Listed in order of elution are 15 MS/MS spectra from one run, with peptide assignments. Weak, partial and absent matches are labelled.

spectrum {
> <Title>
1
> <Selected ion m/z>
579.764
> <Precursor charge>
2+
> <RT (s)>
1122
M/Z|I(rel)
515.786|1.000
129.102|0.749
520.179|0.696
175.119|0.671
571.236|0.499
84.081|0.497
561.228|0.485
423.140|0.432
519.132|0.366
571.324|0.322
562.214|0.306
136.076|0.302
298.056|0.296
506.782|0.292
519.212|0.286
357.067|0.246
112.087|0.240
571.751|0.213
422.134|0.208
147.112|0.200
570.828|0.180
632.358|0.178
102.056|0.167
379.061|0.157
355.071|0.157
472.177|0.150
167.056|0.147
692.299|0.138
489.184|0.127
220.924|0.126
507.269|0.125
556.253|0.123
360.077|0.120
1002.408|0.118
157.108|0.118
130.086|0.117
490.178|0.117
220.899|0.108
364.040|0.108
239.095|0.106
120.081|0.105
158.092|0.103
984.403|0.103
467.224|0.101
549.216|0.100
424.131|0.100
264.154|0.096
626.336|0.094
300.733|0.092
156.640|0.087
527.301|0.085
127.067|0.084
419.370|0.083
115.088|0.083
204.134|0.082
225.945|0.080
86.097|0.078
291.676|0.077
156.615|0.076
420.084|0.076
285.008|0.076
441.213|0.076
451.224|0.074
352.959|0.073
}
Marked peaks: y1 (175.119); y3 (467.224); y7 (1002.408); b5 (692.299); b7 (984.403); y1-H2O (157.108); y1-NH3 (158.092); immonium E (102.056); immonium R-NH3 (112.087); immonium Y (136.076)
Top hit: RYENEYER
Certainty: fairly confident
Taxon: Homo sapiens

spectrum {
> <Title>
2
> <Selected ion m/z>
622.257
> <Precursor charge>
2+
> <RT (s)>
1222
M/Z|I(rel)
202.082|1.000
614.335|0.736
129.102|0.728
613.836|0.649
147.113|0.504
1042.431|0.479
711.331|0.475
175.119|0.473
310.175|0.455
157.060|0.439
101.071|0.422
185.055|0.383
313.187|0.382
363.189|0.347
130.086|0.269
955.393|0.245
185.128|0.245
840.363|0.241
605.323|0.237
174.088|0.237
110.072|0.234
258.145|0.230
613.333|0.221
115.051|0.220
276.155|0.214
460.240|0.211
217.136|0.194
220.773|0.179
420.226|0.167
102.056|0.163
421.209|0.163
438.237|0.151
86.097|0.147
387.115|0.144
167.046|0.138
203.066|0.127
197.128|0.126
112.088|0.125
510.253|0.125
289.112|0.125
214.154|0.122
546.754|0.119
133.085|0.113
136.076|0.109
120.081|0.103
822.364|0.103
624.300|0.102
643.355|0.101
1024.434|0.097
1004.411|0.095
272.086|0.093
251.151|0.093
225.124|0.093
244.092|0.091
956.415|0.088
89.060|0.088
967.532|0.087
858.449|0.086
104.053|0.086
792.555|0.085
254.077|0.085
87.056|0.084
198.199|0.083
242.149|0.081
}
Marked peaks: y1 (147.113); y2 (276.155); y3 (363.189); y4 (510.253); y5 (624.300); y6 (711.331); y7 (840.363); y8 (955.393); y9 (1042.431); b2 (202.082); b3 (289.112); y1-H2O (129.102); y1-NH3 (130.086); y2-H2O (258.145); y7-H2O (822.364); y9-H2O (1024.434); b2-NH3 (185.055); b3-NH3 (272.086); b4-NH3 (387.115); a2 (174.088); immonium N (87.056); immonium E (102.056); immonium F (120.081)
Top hit: SNSDESNFSEK
Certainty: confident
Taxon: Homo sapiens

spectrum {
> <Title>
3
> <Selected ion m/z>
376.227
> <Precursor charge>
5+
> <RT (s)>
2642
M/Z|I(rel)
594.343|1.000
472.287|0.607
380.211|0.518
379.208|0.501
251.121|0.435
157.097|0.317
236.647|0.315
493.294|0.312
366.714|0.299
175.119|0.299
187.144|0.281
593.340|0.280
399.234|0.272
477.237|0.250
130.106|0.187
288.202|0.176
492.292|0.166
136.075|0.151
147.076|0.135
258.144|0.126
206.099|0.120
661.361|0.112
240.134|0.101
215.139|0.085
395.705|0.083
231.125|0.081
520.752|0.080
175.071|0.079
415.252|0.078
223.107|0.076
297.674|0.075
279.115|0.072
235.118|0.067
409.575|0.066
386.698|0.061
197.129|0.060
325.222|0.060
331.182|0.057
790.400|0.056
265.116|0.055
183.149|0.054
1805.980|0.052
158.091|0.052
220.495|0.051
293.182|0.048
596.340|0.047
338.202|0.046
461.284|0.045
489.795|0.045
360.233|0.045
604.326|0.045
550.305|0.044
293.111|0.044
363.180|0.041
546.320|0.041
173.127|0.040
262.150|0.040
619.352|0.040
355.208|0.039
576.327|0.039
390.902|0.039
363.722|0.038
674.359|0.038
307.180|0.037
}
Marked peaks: y1 (175.119); y2 (288.202); y10++ (576.327); b5++ (307.180); b6++ (363.722); b11+++ (415.252); y1-NH3 (158.091); y3-NH3 (399.234); y6-NH3 (674.359); b6-NH3++ (355.208)
Top hit: KHPLHLLIPHGAFQIR
Certainty: fairly confident
Taxon: Homo sapiens

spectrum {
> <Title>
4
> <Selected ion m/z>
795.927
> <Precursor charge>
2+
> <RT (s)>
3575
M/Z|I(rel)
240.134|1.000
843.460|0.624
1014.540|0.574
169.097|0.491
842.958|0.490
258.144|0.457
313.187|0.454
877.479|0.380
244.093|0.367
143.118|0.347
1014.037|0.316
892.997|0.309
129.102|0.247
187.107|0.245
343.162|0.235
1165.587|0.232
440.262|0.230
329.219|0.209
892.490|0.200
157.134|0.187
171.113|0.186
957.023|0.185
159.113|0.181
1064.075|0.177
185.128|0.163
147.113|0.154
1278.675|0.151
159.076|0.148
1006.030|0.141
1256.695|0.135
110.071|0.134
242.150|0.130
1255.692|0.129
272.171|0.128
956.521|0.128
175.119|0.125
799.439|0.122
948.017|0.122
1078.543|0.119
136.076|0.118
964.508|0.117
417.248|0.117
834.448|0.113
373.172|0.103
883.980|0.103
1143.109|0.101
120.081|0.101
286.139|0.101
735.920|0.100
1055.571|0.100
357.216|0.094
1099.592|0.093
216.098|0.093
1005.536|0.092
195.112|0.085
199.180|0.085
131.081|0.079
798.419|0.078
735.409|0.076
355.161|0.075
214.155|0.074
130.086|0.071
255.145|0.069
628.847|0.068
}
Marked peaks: y1 (147.113); y9 (877.479); y10 (964.508); y11 (1078.543); y12 (1165.587); y13 (1278.675); b2 (185.128); b3 (313.187); y1-H2O (129.102); y1-NH3 (130.086); a2 (157.134); immonium F (120.081)
Top hit: ALQLSNSPGASSAFLK
Certainty: fairly confident
Taxon: Homo sapiens
Probable co-eluting peptide: VSAVDQVSQTISLTRPFHNGVK, 3+, precursor 795.10. Ions: b2 (187.107); b3 (258.144); b4 (357.216); y4 (417.248); y7 (798.419); y9 (1055.571); y11 (1255.692)

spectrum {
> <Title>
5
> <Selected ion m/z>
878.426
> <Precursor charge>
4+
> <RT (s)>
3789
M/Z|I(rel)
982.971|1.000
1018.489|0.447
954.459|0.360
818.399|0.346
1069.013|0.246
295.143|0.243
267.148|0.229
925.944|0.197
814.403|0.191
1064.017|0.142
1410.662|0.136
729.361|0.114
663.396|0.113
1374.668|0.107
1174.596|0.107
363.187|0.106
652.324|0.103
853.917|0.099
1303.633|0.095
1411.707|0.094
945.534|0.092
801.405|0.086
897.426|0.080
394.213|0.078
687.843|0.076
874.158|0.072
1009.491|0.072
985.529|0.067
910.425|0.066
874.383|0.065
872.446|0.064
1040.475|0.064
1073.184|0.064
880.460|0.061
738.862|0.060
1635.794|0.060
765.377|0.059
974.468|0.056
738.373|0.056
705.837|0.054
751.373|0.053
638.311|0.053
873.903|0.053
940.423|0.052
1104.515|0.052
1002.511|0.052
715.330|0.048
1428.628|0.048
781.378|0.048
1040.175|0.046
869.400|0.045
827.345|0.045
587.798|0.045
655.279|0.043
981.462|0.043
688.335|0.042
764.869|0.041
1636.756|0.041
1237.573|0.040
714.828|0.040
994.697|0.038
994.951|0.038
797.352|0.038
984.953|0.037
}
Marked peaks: y3 (363.187); y11 (1410.662); y11++ (705.837); y13 (1635.794); y13++ (818.399); y14++ (853.917); y15++ (897.426); y16++ (925.944); y17++ (954.459); y18++ (982.971); y19++ (1018.489); y20++ (1069.013); y21++ (1104.515); b2 (295.143); b3 (394.213); b5 (663.396); b9 (945.534); b12 (1174.596); b12++ (587.798); b13 (1303.633); b13++ (652.324); b14 (1374.668); b14++ (687.843); b15++ (738.373); y18-NH3++ (974.468); y19-H2O++ (1009.491); b10-NH3 (985.529); b15-H2O++ (729.361); b16-H2O++ (764.869); b16-NH3++ (765.377); a2 (267.148); parent-NH3++++ (874.158)
Top hit: FFVLRGPGAGGDEATAGGGSAPQPPRLEYYESEK
Certainty: fairly confident
Taxon: Homo sapiens

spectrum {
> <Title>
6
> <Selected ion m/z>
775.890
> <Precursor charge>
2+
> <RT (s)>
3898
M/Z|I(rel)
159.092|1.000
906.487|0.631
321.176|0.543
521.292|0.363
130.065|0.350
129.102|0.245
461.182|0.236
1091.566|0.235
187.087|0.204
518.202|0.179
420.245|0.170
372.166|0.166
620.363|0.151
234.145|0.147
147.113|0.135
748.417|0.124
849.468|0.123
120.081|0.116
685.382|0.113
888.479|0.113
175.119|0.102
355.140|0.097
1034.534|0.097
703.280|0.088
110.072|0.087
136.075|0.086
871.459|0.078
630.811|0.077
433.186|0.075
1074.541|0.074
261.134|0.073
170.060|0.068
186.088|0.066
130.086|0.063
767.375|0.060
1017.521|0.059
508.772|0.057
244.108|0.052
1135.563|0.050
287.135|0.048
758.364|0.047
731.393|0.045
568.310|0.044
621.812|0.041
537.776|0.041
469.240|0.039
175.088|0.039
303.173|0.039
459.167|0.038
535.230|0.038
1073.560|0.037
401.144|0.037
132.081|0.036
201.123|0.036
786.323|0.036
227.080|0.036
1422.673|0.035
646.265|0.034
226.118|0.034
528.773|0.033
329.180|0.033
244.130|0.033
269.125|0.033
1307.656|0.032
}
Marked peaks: y1 (175.119); y5 (685.382); y6 (871.459); y7 (1034.534); y8 (1135.563); y10 (1307.656); y11 (1422.673); b2 (244.130); b2-H2O (226.118); parent-NH3++ (767.375); immonium Y (136.075); immonium W (159.092)
Top hit: KDTATYWPLNWR
Certainty: confident
Taxon: Homo sapiens

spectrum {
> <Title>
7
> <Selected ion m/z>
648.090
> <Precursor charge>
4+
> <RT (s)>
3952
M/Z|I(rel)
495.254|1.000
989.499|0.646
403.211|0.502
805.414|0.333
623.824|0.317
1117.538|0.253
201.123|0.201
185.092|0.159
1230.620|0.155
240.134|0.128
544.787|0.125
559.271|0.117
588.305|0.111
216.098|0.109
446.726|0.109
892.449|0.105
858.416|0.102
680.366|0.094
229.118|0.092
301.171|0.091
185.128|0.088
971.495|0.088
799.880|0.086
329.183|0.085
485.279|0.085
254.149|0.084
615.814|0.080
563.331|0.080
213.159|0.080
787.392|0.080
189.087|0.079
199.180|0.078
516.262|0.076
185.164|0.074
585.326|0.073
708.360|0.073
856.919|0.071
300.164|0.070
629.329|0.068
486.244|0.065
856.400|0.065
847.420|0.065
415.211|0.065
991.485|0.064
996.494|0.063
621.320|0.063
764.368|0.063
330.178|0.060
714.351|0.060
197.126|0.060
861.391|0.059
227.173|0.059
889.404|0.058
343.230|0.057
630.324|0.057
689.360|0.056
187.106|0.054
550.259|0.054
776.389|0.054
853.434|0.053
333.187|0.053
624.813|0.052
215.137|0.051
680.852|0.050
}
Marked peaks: y7 (708.360); y8 (805.414); y8++ (403.211); y9 (892.449); y9++ (446.726); y10 (989.499); y10++ (495.254); y11++ (544.787); y12++ (588.305); y13++ (623.824); y14++ (680.366); b2 (189.087); b10 (1117.538); b10++ (559.271); b11 (1230.620); b11++ (615.814); y10-H2O (971.495); y10-H2O++ (486.244); b10-H2O++ (550.259); internal PS (185.092); internal LA (185.128); internal SV (187.106); internal VP (197.126); internal LL-CO (199.180); internal DL-CO (201.123); internal TL (215.137); internal NT (216.098); internal LL (227.173); internal DL (229.118); internal NTL (329.183)
Top hit: TSNTLEKDLDLLASVPSPSSSGSRK
Certainty: fairly confident
Taxon: Homo sapiens

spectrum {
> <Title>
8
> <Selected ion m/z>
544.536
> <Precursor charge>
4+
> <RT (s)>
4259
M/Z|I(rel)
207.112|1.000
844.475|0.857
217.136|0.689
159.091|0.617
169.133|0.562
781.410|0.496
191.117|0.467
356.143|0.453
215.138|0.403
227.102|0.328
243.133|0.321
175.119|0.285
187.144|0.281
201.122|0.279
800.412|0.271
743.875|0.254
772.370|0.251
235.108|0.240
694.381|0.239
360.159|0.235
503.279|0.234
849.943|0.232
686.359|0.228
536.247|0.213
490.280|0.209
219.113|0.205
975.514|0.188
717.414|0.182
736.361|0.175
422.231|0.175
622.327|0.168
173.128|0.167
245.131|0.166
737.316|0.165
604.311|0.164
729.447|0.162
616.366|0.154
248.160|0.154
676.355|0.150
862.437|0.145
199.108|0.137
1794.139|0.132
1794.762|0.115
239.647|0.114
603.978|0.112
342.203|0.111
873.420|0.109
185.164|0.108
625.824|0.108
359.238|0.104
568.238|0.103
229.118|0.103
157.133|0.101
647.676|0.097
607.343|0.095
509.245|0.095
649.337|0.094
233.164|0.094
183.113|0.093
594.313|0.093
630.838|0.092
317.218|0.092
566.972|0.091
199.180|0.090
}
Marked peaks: y1 (175.119); y3++ (239.647); y6++ (422.231); y11++ (686.359); y12++ (743.875); y13++ (800.412); y14++ (849.943); y14+++ (566.972); y16+++ (647.676); b2 (235.108); y10-NH3++ (649.337); a2 (207.112); internal LEV (342.203)
Top hit: SFLEVLDGKIDDLHDFRR
Certainty: fairly confident
Taxon: Homo sapiens
Probable co-eluting peptide: LMDLLGEGLK, 2+, precursor 544.80. Ions: b2 (245.131); y3 (317.218); b3 (360.159); y5 (503.279); y6 (616.366); y7 (729.447); y8 (844.475); y9 (975.514)

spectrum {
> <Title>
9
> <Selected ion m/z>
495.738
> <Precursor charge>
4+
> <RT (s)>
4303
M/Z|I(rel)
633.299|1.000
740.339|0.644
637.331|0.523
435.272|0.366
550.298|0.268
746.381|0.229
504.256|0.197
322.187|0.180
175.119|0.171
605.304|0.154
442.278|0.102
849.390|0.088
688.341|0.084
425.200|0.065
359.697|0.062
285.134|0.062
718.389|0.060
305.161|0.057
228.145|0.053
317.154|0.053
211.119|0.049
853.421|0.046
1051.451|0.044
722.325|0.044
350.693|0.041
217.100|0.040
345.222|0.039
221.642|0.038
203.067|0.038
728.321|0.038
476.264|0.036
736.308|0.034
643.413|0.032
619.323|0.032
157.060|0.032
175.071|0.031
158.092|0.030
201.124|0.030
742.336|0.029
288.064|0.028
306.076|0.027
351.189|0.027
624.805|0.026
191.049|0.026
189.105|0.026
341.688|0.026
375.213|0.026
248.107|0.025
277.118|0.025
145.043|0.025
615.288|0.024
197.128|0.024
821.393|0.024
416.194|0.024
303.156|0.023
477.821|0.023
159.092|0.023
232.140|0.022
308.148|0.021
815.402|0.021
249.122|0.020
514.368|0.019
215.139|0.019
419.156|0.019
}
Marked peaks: y1 (175.119); y2 (232.140); y3 (345.222); y4 (442.278); y4++ (221.642); y10++ (624.805); b2 (285.134); y1-NH3 (158.092); immonium W (159.092)
Top hit: FHNWFDDRAWYPLGR
Certainty: fairly confident
Taxon: Homo sapiens
Probable co-eluting peptide: ARFEELCSDLFR, 3+, precursor 495.91. Ions: b2 (228.145); y2 (322.187); b3 (375.213); y3 (435.272); b4 (504.256); y4 (550.298); b5 (633.299); y5 (637.331); y6 (740.339); b6 (746.381); b7 (849.390); y7 (853.421); b9 (1051.451)

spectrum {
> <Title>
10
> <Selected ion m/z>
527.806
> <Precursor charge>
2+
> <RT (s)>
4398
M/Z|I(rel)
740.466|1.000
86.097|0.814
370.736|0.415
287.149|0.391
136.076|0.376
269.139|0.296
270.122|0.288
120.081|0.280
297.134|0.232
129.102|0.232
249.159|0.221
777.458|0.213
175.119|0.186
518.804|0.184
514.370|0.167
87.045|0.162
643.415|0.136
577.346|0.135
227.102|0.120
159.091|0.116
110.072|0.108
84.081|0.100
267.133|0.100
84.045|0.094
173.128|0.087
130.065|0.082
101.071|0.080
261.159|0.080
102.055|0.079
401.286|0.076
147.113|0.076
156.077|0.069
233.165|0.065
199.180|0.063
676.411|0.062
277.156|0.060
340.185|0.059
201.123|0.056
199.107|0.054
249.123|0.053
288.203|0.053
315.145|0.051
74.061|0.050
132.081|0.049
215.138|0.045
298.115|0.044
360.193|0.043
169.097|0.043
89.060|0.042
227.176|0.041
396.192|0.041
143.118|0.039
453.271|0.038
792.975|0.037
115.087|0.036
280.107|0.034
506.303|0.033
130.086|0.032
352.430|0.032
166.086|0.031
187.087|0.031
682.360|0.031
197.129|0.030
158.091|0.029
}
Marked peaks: y1 (175.119); y2 (288.203); y3 (401.286); y4 (514.370); y5 (643.415); y6 (740.466); y6++ (370.736); b2 (315.145); y1-NH3 (158.091); b2-H2O (297.134); b2-NH3 (298.115); a1 (101.071); a2 (287.149); parent-H2O++ (518.804); internal PE-CO (199.107); internal LL-CO (199.180); internal PE (227.102); internal LL (227.176); internal PEL (340.185); internal PELL (453.271); immonium E-H2O (84.045); immonium L/I (86.097); immonium E (102.055); immonium W (159.091)
Top hit: QWPELLLR
Certainty: confident

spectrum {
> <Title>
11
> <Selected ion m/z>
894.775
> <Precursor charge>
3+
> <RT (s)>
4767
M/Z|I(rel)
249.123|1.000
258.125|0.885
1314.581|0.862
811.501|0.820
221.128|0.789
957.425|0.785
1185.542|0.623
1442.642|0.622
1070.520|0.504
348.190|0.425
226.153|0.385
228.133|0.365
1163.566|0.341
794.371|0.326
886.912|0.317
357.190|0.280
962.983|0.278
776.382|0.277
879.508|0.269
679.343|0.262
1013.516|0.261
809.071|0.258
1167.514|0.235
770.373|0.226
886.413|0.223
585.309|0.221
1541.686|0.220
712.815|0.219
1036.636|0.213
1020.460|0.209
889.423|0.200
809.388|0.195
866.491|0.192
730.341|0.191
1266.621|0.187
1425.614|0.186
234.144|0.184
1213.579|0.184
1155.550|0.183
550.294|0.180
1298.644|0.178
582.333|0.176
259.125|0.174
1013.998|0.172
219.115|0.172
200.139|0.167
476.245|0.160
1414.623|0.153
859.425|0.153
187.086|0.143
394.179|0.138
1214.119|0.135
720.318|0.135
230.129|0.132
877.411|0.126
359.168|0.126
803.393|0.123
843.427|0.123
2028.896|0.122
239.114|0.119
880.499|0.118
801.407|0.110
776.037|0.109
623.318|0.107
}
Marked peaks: y7 (811.501); y9 (1036.636); y14++ (801.407); y17++ (962.983); y18++ (1013.516); y19++ (1070.520); y20++ (1163.566); y21+++ (809.071); b2 (258.125); b3 (357.190); b12 (1414.623); b7-H2O (877.411); a2 (230.129)
Top hit: AWVWNTHADFADECPKPELLAIR
Certainty: fairly confident
Taxon: Homo sapiens

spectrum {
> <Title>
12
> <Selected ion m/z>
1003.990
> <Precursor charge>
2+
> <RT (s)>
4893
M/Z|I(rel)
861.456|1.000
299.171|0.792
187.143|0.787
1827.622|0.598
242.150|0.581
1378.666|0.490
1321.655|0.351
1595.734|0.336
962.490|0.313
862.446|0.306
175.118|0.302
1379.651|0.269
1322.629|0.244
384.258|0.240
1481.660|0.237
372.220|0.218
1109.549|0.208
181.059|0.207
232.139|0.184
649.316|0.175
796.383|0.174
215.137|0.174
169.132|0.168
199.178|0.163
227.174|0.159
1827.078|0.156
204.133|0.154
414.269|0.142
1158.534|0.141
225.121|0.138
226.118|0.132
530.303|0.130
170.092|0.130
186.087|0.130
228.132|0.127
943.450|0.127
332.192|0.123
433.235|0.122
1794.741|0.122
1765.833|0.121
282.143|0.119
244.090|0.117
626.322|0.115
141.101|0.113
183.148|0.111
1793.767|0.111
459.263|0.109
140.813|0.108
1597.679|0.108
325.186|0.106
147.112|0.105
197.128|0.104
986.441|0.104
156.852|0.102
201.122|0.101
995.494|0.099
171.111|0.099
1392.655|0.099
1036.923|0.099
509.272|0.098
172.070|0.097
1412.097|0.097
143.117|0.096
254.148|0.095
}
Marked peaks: y1 (175.118); y2 (232.139); y4 (459.263); y5 (530.303); y8 (861.456); y9 (962.490); y12 (1321.655); y13 (1378.666); y14 (1481.660); y15 (1595.734); y17 (1765.833); b2 (242.150); b3 (299.171); b2-NH3 (225.121); b3-NH3 (282.143); b5-NH3 (509.272); parent-NH3++ (995.494); internal GI-CO (143.117); internal GI (171.111); internal QG (186.087); internal IN (228.132)
Top hit: LQGINCGPDFTPSFANLGR
Certainty: confident
Taxon: Homo sapiens

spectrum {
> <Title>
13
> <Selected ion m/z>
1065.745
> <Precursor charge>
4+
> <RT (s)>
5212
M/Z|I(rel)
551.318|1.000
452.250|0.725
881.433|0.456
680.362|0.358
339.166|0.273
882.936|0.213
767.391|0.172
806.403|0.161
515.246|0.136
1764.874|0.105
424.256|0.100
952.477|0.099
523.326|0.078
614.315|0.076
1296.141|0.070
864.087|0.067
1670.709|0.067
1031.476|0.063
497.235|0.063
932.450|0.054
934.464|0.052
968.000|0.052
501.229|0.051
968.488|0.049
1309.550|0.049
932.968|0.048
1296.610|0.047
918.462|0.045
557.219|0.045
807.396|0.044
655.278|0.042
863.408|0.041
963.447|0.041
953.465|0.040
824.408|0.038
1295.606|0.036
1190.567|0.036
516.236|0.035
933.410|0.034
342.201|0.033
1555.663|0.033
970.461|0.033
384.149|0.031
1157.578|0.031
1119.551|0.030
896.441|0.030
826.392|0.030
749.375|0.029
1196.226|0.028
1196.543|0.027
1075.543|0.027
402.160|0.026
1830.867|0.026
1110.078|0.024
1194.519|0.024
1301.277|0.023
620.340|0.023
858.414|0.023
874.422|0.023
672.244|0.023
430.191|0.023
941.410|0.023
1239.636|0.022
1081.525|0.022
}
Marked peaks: y8 (918.462); y11 (1239.636); y11++ (620.340); y16 (1764.874); y16++ (882.936); y18++ (968.000); y24+++ (864.087); b9 (1031.476); b9++ (516.236); b10 (1194.519); b11 (1309.550); b11++ (655.278); b13 (1555.663); b14 (1670.709); b16++ (941.410); y16-NH3++ (874.422)
Top hit: TDSQKDQEVYDFVDPNTEDVAVPEQGNAHIGSFVSFFK
Certainty: fairly confident
Taxon: Homo sapiens

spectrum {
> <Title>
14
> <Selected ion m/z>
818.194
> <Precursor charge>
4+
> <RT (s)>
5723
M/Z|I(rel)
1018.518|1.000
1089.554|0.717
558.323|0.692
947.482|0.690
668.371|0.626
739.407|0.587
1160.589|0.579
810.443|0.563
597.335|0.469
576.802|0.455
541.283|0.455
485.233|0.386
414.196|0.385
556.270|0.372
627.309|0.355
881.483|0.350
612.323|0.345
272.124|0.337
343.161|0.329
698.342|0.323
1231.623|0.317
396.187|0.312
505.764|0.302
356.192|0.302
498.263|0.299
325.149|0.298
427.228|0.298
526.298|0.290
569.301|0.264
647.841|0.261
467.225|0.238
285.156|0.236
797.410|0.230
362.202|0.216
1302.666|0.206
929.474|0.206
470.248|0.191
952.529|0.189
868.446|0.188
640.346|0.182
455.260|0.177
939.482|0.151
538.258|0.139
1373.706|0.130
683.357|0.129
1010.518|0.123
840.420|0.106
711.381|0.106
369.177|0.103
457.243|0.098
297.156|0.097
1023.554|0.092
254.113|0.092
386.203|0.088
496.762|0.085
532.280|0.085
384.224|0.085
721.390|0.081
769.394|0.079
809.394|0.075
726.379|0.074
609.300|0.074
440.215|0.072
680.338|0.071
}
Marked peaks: y24++ (1302.666); b9 (1010.518); b9++ (505.764); y15-H2O++ (809.394); b9-H2O++ (496.762)
Top hit: IIRGPEDQTVLLVTVPDFSATQTACLVNLR
Certainty: tentative
Probable co-eluting peptide: EAAAAAAAAVAAAAAAAAAAEPYPVSGAK, 3+, precursor 818.76. Ions: b3 (272.124); b4 (343.161); y4 (362.202); b5 (414.196); b6 (485.233); b7 (556.270); y6 (558.323); b8 (627.309); b9 (698.342); y7 (721.390); b10 (797.410); y9 (947.482); y10 (1018.518); y11 (1089.554); y12 (1160.589); y15 (1373.706)

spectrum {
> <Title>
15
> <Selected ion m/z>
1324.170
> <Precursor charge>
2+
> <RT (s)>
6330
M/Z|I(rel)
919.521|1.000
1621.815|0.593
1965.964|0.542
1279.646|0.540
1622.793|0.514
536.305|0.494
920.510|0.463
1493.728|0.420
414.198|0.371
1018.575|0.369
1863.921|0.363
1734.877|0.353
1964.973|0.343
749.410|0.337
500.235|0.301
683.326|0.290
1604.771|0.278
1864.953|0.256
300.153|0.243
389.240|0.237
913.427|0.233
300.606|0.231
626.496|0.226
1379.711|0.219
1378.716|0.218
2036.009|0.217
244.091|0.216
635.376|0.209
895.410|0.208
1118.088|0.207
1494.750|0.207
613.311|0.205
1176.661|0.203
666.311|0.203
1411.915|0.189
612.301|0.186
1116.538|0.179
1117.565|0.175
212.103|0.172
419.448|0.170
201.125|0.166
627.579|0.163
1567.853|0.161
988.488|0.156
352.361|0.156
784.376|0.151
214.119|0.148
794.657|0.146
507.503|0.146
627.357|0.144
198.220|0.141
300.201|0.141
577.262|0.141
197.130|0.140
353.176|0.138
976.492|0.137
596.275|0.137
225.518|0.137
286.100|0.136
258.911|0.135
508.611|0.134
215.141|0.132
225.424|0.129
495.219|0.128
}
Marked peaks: y3 (389.240); y4 (536.305); y5 (635.376); y6 (749.410); y8 (919.521); y9 (1018.575); y11 (1176.661); y12 (1279.646); y13 (1378.716); y14 (1493.728); y15 (1621.815); y16 (1734.877); y17 (1863.921); y18 (1964.973); y19 (2036.009); y21++ (1117.565); b3 (300.153); b4 (414.198); b6 (612.301); b7 (683.326); b8 (784.376); b9 (913.427); y15-NH3 (1604.771); b7-NH3 (666.311); b9-H2O (895.410); internal NP (212.103); internal EN (244.091); internal PTATEI (613.311); y13 M+1 (1379.711); y18 M+1 (1965.964)
Top hit: AVENPTATEIQDVCSAVGLNVFLEK
Certainty: confident
Taxon: Homo sapiens

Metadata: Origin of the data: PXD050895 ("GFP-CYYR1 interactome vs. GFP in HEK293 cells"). Sample origin: Homo sapiens. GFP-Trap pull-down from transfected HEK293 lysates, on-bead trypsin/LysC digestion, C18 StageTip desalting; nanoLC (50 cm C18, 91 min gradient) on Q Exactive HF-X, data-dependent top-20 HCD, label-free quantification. The sample: strain: HEK293; material: cell lysate; extract: GFP-Trap affinity pull-down. Digestion: trypsin. Precursors were fragmented using HCD; instrument: Q Exactive HF-X.